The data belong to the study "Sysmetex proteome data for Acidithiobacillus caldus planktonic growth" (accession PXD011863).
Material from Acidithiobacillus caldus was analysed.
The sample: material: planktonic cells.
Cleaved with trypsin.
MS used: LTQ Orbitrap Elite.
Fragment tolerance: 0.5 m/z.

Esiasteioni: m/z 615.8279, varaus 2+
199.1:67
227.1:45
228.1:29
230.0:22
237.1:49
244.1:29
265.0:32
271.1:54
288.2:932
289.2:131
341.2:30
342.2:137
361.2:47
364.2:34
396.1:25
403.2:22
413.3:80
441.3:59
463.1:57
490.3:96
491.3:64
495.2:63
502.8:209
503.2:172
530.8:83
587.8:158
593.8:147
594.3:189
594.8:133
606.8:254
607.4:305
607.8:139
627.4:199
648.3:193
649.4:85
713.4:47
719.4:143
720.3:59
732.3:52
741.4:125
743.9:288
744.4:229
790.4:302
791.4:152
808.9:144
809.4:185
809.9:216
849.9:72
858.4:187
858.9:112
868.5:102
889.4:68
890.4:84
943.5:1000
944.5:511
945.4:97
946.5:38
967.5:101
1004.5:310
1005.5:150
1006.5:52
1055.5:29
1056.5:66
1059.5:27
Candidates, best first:
  IIDVYHSDLR - near certain
Chemical formula: C55H87N15O17; Monoisotopic mass: 1229.6404 Da; Mass error: +0.7 ppm; Bonds covered: 8 of 9; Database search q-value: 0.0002; Observed mass: 1229.641 Da; Order taken from the database: none
Annotated peaks:
943.5	b8+
288.2	y2+
944.5	b8+ 13C
1004.5	y8+
790.4	y6+
606.8	p-H2O++
502.8	y8++
627.4	y5+
791.4	y6+ 13C
1005.5	y8+ 13C
342.2	b3+
741.4	b6+
490.3	y4+
413.3	a4+
889.4	y7+
199.1	a2+
1056.5	b9+
441.3	b4+
271.1	y2-NH3+
713.4	a6+
227.1	b2+
403.2	y3+